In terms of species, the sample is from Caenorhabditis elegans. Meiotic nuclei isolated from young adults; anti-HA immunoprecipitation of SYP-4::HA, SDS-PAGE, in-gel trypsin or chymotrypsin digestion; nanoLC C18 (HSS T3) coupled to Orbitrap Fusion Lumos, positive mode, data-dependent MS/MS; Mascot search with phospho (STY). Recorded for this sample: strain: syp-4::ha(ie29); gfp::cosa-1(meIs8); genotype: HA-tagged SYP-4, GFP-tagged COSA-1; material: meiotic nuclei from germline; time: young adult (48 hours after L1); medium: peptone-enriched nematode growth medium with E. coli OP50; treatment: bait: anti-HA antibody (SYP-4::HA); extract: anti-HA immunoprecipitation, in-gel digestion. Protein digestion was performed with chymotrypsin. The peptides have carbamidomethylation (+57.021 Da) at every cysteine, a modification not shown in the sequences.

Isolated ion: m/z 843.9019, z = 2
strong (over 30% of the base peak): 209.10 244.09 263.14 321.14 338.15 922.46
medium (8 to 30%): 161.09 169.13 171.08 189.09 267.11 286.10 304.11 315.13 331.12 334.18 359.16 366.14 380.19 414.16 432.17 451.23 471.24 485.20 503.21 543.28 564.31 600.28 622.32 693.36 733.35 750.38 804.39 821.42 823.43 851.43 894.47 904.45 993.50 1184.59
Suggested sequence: TSDQATQELIEHAPF
Assignment confidence: 99%
Modifications: none | Molecular formula: C73H111N19O27 | Calculated monoisotopic mass: 1685.7897 Da | Precursor mass error: -0.3 ppm | Intensity explained: 52% | Protein: Reticulon-4-interacting protein 1, mitochondrial (rad-8, Q4W4Z2) | Taxon: Caenorhabditis elegans | Precursor neutral mass: 1685.789 Da | Residues the ladder does not order: T1-S2, T6-I10, P14-F15
Peaks accounted for:
| m/z | ion |
|---|---|
| 161.09 | a2 |
| 171.08 | b2-H2O |
| 189.09 | b2 |
| 263.14 | y2 |
| 286.10 | b3-H2O |
| 304.11 | b3 |
| 315.13 | internal DQA |
| 331.12 | internal SDQ |
| 334.18 | y3 |
| 338.15 | internal EHA |
| 359.16 | internal TQE |
| 380.19 | internal IEH |
| 414.16 | b4-H2O |
| 432.17 | b4 |
| 451.23 | internal IEHA |
| 471.24 | y4 |
| 485.20 | b5-H2O |
| 503.21 | b5 |
| 600.28 | y5 |
| 1184.59 | y10 |